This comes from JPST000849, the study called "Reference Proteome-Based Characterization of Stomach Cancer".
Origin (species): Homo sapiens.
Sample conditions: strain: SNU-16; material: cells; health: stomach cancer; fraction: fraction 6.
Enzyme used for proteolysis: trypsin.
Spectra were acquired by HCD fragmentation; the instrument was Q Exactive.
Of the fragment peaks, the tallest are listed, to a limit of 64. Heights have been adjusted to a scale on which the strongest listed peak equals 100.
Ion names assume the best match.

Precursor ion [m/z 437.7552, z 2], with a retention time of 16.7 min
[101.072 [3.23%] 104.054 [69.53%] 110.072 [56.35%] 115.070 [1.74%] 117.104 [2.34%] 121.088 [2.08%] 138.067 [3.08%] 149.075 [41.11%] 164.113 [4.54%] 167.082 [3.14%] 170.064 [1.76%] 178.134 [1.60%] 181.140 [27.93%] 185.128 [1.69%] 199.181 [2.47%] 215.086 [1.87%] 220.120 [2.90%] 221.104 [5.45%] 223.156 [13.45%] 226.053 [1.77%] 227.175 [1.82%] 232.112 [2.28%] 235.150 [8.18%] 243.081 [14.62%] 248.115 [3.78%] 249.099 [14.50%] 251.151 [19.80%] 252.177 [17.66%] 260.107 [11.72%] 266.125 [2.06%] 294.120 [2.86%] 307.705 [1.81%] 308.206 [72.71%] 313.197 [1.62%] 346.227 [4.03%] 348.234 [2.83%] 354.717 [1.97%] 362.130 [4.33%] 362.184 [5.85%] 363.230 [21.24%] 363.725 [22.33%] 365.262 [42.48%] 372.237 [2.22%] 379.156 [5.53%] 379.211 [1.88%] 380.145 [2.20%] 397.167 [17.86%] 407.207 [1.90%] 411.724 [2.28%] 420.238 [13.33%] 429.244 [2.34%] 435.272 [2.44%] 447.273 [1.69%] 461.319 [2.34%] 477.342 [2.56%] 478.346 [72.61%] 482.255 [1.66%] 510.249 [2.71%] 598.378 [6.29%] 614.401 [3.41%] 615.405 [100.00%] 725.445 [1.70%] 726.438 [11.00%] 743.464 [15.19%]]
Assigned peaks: 181.140 y1+ | 252.177 y2+ | 365.262 y3+ | 478.346 y4+ | 615.405 y5+ | 308.206 y5++ | 743.464 y6+ | 372.237 y6++ | 260.107 b2+ | 397.167 b3+ | 510.249 b4+ | 164.113 y1-NH3+ | 235.150 y2-NH3+ | 348.234 y3-NH3+ | 461.319 y4-NH3+ | 598.378 y5-NH3+ | 726.438 y6-NH3+ | 363.725 y6-NH3++ | 243.081 b2-NH3+ | 379.156 b3-H2O+ | 232.112 a2+ | 482.255 a4+ | 429.244 parent-NH3++ | 185.128 int. IA | 199.181 int. LI-CO | 223.156 int. HL-CO | 227.175 int. LI | 251.151 int. HL | 266.125 int. QH | 379.211 int. QHL | 435.272 int. HLIA | 101.072 imm Q | 104.054 imm M | 110.072 imm H
Rank 1: MQHLIAR(+6)
Confidence: very strong
Elemental formula: C31[13C]6H65N13O9S; Error: +0.9 ppm; From protein: Pyruvate kinase PKM (PKM, P14618); Residues: 377-383; Species: Homo sapiens; Order not fixed by the main ion series: none